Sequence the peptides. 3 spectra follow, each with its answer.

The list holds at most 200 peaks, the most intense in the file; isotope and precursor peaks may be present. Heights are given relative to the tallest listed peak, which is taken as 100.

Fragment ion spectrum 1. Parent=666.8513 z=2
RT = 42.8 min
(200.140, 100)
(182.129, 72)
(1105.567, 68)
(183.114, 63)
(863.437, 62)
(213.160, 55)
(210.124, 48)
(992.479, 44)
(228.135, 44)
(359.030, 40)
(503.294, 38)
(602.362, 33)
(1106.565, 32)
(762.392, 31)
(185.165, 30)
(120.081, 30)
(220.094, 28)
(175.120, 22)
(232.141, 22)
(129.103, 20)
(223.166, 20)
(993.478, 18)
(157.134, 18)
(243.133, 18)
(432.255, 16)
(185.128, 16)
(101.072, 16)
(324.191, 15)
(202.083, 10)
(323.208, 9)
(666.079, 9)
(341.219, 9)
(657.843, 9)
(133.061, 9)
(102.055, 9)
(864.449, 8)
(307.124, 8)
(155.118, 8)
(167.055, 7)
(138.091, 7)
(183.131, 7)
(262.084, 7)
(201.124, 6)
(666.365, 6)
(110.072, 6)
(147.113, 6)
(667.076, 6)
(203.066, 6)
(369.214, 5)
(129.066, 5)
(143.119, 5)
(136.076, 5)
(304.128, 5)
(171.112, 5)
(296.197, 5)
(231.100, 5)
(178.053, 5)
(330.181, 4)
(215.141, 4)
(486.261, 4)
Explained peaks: 200.140 a2, 1105.567 y10, 183.114 internal TV-H2O, 863.437 y8, 213.160 internal VL, 210.124 b2-H2O, 992.479 y9, 228.135 b2, 503.294 y5, 602.362 y6, 1106.565 y10+i, 762.392 y7, 185.165 internal VL-CO, 175.120 y1, 232.141 y2, 993.478 y9+i, 243.133 internal LE, 432.255 y4, 101.072 a1, 324.191 b3-NH3, 323.208 b3-H2O, 341.219 b3, 657.843 p-H2O^2, 102.055 imm E, 262.084 internal TC(+57.02), 201.124 internal TV, 143.119 internal VA-CO, 171.112 internal VA, 215.141 internal LE-CO
Top candidate: QVLETC(+57.02)VATVGR
Est. probability: 99%
Mods: carbamidomethylation on C6
Chemical formula: C55H97N17O19S
Monoisotopic mass: 1331.6867 Da
Intensity explained: 68%
From protein: Large ribosomal subunit protein uL2m (MRPL2, Q5T653)
Location: 235-246

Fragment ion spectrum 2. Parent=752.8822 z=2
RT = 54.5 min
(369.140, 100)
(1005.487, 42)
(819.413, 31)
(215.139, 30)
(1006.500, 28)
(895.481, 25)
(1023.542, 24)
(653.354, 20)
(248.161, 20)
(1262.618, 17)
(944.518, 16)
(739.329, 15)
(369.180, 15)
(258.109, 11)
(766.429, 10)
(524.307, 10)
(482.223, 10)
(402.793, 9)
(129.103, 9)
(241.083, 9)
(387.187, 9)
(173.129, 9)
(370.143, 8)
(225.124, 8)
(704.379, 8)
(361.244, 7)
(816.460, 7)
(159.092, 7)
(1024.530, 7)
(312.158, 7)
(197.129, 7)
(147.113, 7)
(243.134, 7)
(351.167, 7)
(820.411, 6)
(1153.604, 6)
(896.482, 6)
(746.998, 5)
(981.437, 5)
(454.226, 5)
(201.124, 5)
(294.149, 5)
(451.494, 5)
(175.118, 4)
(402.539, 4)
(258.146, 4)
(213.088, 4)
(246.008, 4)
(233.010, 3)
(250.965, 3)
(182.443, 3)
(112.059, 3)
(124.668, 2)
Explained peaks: 369.140 b3, 215.139 internal LT, 895.481 y7, 1023.542 y8, 653.354 y5, 248.161 y2, 739.329 b6, 258.109 internal EQ, 766.429 y6, 524.307 y4, 482.223 b4, 129.103 y1-H2O, 241.083 b2, 370.143 b3+i, 225.124 internal EI-H2O, 361.244 y3, 197.129 internal LT-H2O, 147.113 y1, 243.134 internal EI, 896.482 y7+i, 981.437 b8, 213.088 a2
Top candidate: (-17.03)-QEQLQEIEYLTK
Est. probability: 99%
Mods: cyclisation to pyroglutamate on the N-terminus
Chemical formula: C67H105N15O24
Monoisotopic mass: 1503.7457 Da
Intensity explained: 55%
From protein: Cerebellar degeneration-related protein 2 (CDR2, Q01850)
Location: 57-68

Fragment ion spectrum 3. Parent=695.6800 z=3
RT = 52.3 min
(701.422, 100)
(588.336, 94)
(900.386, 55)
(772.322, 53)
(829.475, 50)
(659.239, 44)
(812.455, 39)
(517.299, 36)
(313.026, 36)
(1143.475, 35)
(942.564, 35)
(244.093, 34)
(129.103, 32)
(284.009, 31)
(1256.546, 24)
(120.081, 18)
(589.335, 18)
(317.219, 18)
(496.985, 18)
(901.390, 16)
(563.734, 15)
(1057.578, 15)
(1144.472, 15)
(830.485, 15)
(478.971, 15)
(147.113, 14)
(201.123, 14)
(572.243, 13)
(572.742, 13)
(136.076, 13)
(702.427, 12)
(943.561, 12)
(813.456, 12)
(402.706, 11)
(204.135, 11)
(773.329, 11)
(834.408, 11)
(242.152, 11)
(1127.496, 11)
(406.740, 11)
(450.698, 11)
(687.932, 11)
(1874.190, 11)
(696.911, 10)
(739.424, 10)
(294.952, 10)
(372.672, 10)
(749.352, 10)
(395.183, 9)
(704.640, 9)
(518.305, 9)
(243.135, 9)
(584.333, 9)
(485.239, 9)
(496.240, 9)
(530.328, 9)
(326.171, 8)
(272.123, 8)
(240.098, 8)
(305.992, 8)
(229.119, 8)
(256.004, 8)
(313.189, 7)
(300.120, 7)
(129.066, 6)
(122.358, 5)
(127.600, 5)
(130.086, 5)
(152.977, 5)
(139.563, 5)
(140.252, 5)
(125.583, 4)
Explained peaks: 701.422 y7, 588.336 y6, 900.386 b7, 772.322 b6, 829.475 y8, 659.239 b5, 812.455 y8-NH3, 517.299 y5, 1143.475 b9, 942.564 y9, 244.093 internal QD, 129.103 y1-H2O, 1256.546 b10, 589.335 y6+i, 317.219 y3, 901.390 b7+i, 563.734 b9-NH3^2, 1057.578 y10, 1144.472 b9+i, 830.485 y8+i, 147.113 y1, 201.123 internal DL-CO, 572.243 b9^2, 572.742 b9^2+i, 136.076 imm Y, 702.427 y7+i, 943.561 y9+i, 813.456 y8-NH3+i, 204.135 y2, 773.329 b6+i, 242.152 internal LQ, 450.698 b7^2, 749.352 b12^2, 518.305 y5+i, 243.135 internal EL, 485.239 internal QDLQ, 272.123 internal AAE, 229.119 internal DL, 313.189 internal QLA, 130.086 y1-NH3
Top candidate: YDHQDLQQDLQLAAELGK
Est. probability: 99%
Mods: none
Chemical formula: C90H141N25O32
Monoisotopic mass: 2084.0174 Da
Intensity explained: 74%
From protein: Cerebellar degeneration-related protein 2 (CDR2, Q01850)
Location: 19-36

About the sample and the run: Biological source: Homo sapiens. Fragmentation: HCD.